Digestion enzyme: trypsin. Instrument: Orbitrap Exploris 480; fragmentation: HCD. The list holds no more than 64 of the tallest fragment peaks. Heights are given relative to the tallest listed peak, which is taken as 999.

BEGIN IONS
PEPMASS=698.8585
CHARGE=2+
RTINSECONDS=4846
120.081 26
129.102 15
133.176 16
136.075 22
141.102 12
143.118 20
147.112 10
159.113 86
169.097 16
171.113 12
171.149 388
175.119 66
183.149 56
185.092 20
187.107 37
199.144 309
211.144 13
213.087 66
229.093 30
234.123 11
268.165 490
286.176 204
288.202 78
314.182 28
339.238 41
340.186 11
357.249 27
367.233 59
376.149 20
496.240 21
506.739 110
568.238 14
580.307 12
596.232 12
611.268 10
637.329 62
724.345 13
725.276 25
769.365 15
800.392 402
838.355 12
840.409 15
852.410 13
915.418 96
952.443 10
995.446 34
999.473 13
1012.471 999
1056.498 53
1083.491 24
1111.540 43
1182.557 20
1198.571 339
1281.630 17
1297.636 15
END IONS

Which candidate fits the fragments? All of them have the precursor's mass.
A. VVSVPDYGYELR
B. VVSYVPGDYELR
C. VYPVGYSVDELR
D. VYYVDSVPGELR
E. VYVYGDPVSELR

Final answer: A, VVSVPDYGYELR. Ion matches (b and y): 13 for A, 8 for B, 3 for C, 3 for D and 3 for E.

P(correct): 99%
Identified fragments: 136.08 = Y immonium, 159.11 = int. VS-CO, 169.10 = int. VS-H2O, 171.15 = a2, 175.12 = y1, 185.09 = int. PD-CO, 187.11 = int. VS, 199.14 = b2, 213.09 = int. PD, 268.17 = b3-H2O, 286.18 = b3, 288.20 = y2, 367.23 = b4-H2O, 376.15 = int. PDY, 506.74 = y8^2+, 580.31 = y4, 596.23 = int. PDYGY, 637.33 = y5, 725.28 = int. PDYGYE, 800.39 = y6, 915.42 = y7, 995.45 = y8-NH3, 1012.47 = y8, 1111.54 = y9, 1198.57 = y10, 1297.64 = y11